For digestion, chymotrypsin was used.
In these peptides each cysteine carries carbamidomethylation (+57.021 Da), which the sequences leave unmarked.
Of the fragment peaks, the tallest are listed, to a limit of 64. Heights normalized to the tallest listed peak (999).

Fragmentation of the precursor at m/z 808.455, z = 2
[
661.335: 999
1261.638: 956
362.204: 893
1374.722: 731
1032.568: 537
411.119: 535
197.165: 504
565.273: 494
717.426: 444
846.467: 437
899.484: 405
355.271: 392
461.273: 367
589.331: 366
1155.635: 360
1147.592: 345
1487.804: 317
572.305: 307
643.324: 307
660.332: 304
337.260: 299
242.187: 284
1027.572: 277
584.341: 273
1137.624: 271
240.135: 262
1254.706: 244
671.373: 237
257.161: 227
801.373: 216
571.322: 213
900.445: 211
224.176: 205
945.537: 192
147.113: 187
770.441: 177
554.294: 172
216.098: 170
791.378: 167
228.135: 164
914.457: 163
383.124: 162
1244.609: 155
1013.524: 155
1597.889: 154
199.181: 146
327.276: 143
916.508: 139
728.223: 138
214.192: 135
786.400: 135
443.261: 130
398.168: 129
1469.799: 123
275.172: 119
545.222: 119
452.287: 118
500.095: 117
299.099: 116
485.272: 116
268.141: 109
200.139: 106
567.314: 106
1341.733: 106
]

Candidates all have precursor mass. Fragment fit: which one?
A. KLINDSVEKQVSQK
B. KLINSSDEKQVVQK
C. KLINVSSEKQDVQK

Answer: A
Compare the matched b and y ions: 24 for A, 12 for B and 11 for C.

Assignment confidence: very strong, 99%
Annotation: y1 +K = 147.113; y2 +Q = 275.172; y3 +S = 362.204; y4 +V = 461.273; y5 +Q = 589.331; y6 +K = 717.426; y7 +E = 846.467; y8 +V = 945.537; y9 +S = 1032.568; y10 +D = 1147.592; y11 +N = 1261.638; y12 +I = 1374.722; y13 +L = 1487.804; b2 +KL = 242.187; b3 +I = 355.271; b5 +ND = 584.341; b6 +S = 671.373; b7 +V = 770.441; b8 +E = 899.484; b9 +K = 1027.572; b10 +Q = 1155.635; b11 +V = 1254.706; b12 +S = 1341.733; b13 +Q = 1469.799; y2-18 = 257.161; y4-18 = 443.261; y5-18 = 571.322; y5-17 = 572.305; y11-17 = 1244.609; b2-18 = 224.176; b3-18 = 337.260; b4-17 = 452.287; b5-17 = 567.314; b10-18 = 1137.624; a2 = 214.192; a3 = 327.276; internal IN-28 = 200.139; internal SQ = 216.098; internal IN = 228.135; internal VEKQ = 485.272